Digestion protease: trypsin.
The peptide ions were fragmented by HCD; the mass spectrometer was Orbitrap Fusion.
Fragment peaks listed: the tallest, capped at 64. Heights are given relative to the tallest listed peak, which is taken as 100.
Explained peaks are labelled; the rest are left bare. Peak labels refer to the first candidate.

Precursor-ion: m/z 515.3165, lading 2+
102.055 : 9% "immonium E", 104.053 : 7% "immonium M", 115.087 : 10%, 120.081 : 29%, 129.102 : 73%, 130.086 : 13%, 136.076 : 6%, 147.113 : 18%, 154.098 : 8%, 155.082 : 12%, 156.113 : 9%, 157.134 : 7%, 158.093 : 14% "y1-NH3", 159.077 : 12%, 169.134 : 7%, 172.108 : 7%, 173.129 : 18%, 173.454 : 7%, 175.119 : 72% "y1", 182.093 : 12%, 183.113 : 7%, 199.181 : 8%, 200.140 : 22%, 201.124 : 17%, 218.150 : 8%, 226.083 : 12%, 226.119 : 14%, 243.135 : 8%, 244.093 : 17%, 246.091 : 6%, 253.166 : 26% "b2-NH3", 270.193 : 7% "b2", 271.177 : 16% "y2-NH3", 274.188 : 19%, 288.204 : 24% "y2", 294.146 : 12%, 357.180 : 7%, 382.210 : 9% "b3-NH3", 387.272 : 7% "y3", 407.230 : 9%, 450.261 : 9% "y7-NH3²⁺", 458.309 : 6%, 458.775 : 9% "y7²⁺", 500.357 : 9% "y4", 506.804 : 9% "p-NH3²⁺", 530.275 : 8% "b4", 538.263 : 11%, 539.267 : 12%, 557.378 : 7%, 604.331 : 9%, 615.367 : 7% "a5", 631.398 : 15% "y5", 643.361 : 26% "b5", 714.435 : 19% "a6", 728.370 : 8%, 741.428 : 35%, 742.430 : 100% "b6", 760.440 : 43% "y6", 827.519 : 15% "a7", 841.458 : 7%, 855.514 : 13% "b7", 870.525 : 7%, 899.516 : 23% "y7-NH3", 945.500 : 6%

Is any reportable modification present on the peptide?
The answer is no.

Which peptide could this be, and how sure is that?
- IREMLVLR: high, 99%